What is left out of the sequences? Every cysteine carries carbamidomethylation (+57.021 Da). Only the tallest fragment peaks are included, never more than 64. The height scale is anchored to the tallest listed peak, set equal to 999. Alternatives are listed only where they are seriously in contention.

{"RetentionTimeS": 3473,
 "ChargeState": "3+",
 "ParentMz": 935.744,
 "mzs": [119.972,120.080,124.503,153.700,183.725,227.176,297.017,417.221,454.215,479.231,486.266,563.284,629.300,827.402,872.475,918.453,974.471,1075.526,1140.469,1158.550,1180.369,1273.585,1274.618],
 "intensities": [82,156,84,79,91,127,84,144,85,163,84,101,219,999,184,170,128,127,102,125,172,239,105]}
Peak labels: 417.221 y4, 629.300 y6, 827.402 y8, 974.471 y9, 1075.526 y10, 1273.585 y12-H2O, 120.080 imm F
Putative peptide: GYVDQEM[Oxidation]ETALSSSSETFPTPDGQGR
ID confidence: about even, 60%

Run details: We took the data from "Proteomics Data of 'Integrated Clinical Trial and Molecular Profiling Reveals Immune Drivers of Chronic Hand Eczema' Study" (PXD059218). In terms of species, the sample is from Homo sapiens. Sample details: material: skin. The peptides result from digestion with trypsin. Spectra were acquired by HCD fragmentation; the instrument was Orbitrap Exploris 480.